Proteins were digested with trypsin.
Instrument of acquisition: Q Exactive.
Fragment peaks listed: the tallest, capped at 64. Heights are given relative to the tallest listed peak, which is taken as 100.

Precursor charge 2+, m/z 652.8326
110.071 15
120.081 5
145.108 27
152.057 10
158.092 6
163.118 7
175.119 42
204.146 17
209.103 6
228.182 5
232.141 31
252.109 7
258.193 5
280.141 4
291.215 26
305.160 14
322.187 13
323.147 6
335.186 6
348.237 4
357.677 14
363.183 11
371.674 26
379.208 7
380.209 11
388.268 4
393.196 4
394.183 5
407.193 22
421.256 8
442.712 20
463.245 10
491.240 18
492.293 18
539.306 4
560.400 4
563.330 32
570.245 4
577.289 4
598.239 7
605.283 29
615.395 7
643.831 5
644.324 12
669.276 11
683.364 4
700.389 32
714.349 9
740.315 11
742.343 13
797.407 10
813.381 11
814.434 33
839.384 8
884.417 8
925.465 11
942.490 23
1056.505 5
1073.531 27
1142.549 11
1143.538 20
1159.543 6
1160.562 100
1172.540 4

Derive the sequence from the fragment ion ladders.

The 2+ precursor at m/z 652.8326 corresponds to a neutral mass of 1303.651 Da.

Series: y; read from: C-terminus; start: water plus a proton (19.018):
y1 175.119: +156.101 = R
y2 322.187: +147.068 = F
y3 421.256: +99.069 = V
y4 492.293: +71.037 = A
y5 563.330: +71.037 = A
y6 700.389: +137.059 = H
y7 814.434: +114.045 = N
y8 942.490: +128.056 = Q
y9 1073.531: +131.041 = M
The gap from the last y ion to the whole peptide (MH+) is 231.13, which corresponds to S with the terminal +144.10

b ions read from the N-terminal end; the starting point is a proton (1.007):
b1 232.141: +231.134 = S with the terminal +144.10
b2 363.183: +131.042 = M
b3 491.240: +128.057 = Q
b4 605.283: +114.043 = N
b5 742.343: +137.060 = H
b6 813.381: +71.038 = A
b7 884.417: +71.036 = A
Subtract the last b ion from the whole peptide (MH+, less water): 402.23 = an unresolved gap

With a calculated mass of 1303.658 Da, [iTRAQ4plex]-SMQNHAAVFR is the matched peptide.

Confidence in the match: very strong
Peak assignments:
mz,ion
110.071,immonium H
120.081,immonium F
145.108,tag ion
158.092,y1-NH3
175.119,y1
204.146,a1
209.103,HA internal
232.141,b1
252.109,NH internal
280.141,HAA internal
305.160,y2-NH3
322.187,y2
323.147,NHA internal
335.186,a2
363.183,b2
371.674,b5++
379.208,HAAV internal
394.183,NHAA internal
407.193,b6++
421.256,y3
442.712,b7++
463.245,a3
491.240,b3
492.293,y4
563.330,y5
577.289,a4
605.283,b4
643.831,precursor-H2O++
644.324,precursor-NH3++
683.364,y6-NH3
700.389,y6
714.349,a5
742.343,b5
797.407,y7-NH3
813.381,b6
814.434,y7
884.417,b7
925.465,y8-NH3
942.490,y8
1056.505,y9-NH3
1073.531,y9